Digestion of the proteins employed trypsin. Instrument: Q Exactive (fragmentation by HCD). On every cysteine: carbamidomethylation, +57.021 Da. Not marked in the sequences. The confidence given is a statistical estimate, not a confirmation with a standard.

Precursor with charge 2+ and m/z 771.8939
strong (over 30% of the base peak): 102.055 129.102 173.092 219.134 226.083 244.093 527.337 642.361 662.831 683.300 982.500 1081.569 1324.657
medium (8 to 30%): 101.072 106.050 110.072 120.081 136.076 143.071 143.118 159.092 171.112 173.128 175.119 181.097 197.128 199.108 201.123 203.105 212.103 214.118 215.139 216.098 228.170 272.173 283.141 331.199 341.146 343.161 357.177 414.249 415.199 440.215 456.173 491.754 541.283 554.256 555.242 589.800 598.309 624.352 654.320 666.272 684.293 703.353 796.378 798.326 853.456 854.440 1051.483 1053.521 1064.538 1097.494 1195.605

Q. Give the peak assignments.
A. 106.050 y1 +S, 219.134 y2 +I, 228.170 b2 +KV, 414.249 b3 +W, 527.337 b4 +L, 642.361 b5 +D, 853.456 b7 +PN, 982.500 b8 +E, 491.754 b8^2+, 1081.569 b9 +V, 541.283 b9^2+, 1195.605 b10 +N, 598.309 b10^2+, 1324.657 b11 +E, 662.831 b11^2+, 201.123 y2-H2O, 624.352 b5-H2O, 1064.538 b9-NH3, 589.800 b10-NH3^2+, 654.320 b11-NH3^2+, 212.103 PN internal, 214.118 VN internal, 216.098 NE-CO internal, 226.083 NE-H2O internal, 244.093 NE internal, 341.146 PNE internal, 343.161 NEV internal, 357.177 NEI internal, 415.199 WLD internal, 440.215 LDPN internal, 456.173 DPNE internal, 554.256 PNEVN internal, 683.300 PNEVNE internal, 102.055 Imm-E, 159.092 Imm-W

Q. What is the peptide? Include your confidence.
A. KVWLDPNEVNEIS
Probability: 0.99
Competing matches: nothing close

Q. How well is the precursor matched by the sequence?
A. By calculation the m/z is 771.8936, which means an error of +0.4 ppm.

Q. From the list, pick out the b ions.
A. b2, b3, b4, b5, b7, b8, b9, b10 and b11.

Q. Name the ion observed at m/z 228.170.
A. Peak m/z 228.170 -> b2: the first 2 residues (KV), charge 1+.